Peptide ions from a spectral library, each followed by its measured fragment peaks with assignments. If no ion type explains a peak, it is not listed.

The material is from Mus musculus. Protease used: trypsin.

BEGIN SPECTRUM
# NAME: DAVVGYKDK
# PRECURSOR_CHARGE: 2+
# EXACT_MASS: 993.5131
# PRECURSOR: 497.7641
Peak m/z	RelativeIntensity	label
129.102	0.91	y1-H2O
130.086	0.12	y1-NH3
136.076	0.44	Y immonium
143.117	0.12	AV-CO internal
147.113	0.24	y1
159.076	0.54	a2
171.112	0.06	AV internal
171.149	0.20	VV-CO internal
187.071	0.79	b2
199.144	0.07	VV internal
244.128	0.08	y2-H2O
258.144	0.14	a3
262.139	0.10	y2
286.139	0.50	b3
292.165	0.11	YK internal
349.185	0.06	GYK internal
355.198	0.09	y6++
390.236	0.14	y3
404.732	0.08	y7++
464.215	0.13	GYKD internal
553.295	0.11	y4
610.318	0.87	y5
691.372	0.08	y6-H2O
709.388	1.00	y6
808.448	0.22	y7
END SPECTRUM
Match probability: 99%

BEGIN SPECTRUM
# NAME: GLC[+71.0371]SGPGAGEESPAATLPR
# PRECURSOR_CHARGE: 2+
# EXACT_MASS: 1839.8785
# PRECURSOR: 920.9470
Peak m/z	RelativeIntensity	label
143.118	0.13	a2
155.081	0.09	GP internal
171.113	0.13	b2
175.119	0.15	y1
187.072	0.04	GE internal
226.117	0.05	PGA internal
240.134	0.08	PAA internal
255.143	0.13	y2-NH3
272.171	0.40	y2
283.140	0.07	GPGA internal
317.162	0.05	a3
319.107	0.05	C[+71.0371]SG internal
327.167	0.16	SPAA internal
345.159	0.14	b3
385.254	0.19	y3
412.183	0.08	PGAGE internal
486.304	0.12	y4
541.222	0.06	PGAGEE internal
557.338	0.12	y5
628.374	0.04	y6
667.838	0.05	y14-H2O++
668.338	0.05	y14-H2O++ 13C
676.844	0.53	y14++
696.318	0.11	b8-H2O
705.354	0.18	y15++
714.324	0.06	b8
725.429	0.56	y7
812.463	0.44	y8
911.942	0.05	precursor-H2O++
912.438	0.12	precursor-NH3++
941.504	0.33	y9
1070.548	0.17	y10
1127.566	1.00	y11
1198.607	0.27	y12
1255.617	0.15	y13
1352.680	0.53	y14
1409.703	0.30	y15
1496.731	0.26	y16
END SPECTRUM
Match probability: 90%

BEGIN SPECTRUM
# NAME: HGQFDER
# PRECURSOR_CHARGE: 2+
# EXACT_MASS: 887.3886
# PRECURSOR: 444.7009
Peak m/z	RelativeIntensity	label
110.072	1.00	H immonium
112.087	0.03	R-NH3 immonium
158.092	0.04	y1-NH3
167.093	0.06	a2
175.119	0.25	y1
186.087	0.07	GQ internal
195.088	0.26	b2
286.151	0.03	y2-H2O
287.134	0.03	y2-NH3
304.161	0.67	y2
305.135	0.06	b3-H2O
306.118	0.02	b3-NH3
323.146	0.04	b3
402.162	0.01	y3-NH3
419.188	0.02	y3
435.695	0.02	precursor-H2O++
436.189	0.02	precursor-NH3++
442.220	0.02	a4
470.214	0.02	b4
549.229	0.02	y4-NH3
566.256	0.05	y4
567.232	0.02	b5-H2O
568.218	0.01	b5-NH3
585.241	0.18	b5
676.305	0.02	y5-H2O
677.290	0.02	y5-NH3
694.314	0.11	y5
714.281	0.01	b6
734.310	0.03	y6-NH3
751.336	0.55	y6
END SPECTRUM
Match probability: 99%

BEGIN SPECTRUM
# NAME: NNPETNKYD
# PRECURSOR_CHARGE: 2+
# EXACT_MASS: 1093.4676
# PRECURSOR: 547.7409
Peak m/z	RelativeIntensity	label
102.055	0.22	E immonium
136.075	1.00	Y immonium
212.066	0.60	b2-NH3
229.092	0.46	b2
297.106	0.22	y2
425.203	0.23	y3
433.700	0.45	y7++
539.245	0.21	y4
640.295	0.28	y5
751.336	0.18	y6-H2O
769.322	0.18	y6
866.394	0.51	y7
END SPECTRUM
Match probability: 99%

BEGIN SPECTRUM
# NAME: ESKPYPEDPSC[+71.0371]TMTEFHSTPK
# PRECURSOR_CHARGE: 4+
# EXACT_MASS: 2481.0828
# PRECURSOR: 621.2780
Peak m/z	RelativeIntensity	label
102.055	0.12	a1
104.053	0.06	M immonium
110.071	0.15	H immonium
120.081	0.19	F immonium
129.102	0.57	y1-H2O
130.086	0.07	y1-NH3
136.076	0.16	Y immonium
147.112	0.14	y1
157.097	0.20	PS-CO internal
185.092	0.20	PS internal
199.108	0.12	TP internal
205.099	0.09	TM-CO internal
213.086	0.08	DP internal
226.154	0.09	y2-H2O
227.103	0.20	PE internal
233.095	0.07	TM internal
233.127	0.16	PY-CO internal
234.090	0.09	SC[+71.0371]-CO internal
244.165	0.49	y2
261.122	0.12	PY internal
262.085	0.07	SC[+71.0371] internal
285.155	0.07	y5++
324.118	0.08	PED-H2O internal
327.165	0.07	b3-H2O
342.129	0.80	PED internal
342.670	0.08	b6-H2O++
345.212	0.10	y3
358.689	0.10	y6++
389.216	0.07	KPY internal
424.219	0.14	b4-H2O
432.248	0.13	y4
473.732	0.09	y8++
512.898	0.36	y13+++
539.256	0.11	y9++
587.282	1.00	b5-H2O
589.778	0.09	y10++
602.244	0.19	PYPED internal
605.292	0.09	b5
668.290	0.13	y11-NH3++
676.799	0.12	y11++
716.371	0.26	y6
720.310	0.15	y12++
768.847	0.23	y13++
813.370	0.13	b7-H2O
845.410	0.17	y7
928.409	0.29	b8-H2O
946.454	0.47	y8
1077.496	0.24	y9
1178.548	0.25	y10
END SPECTRUM
Match probability: 90%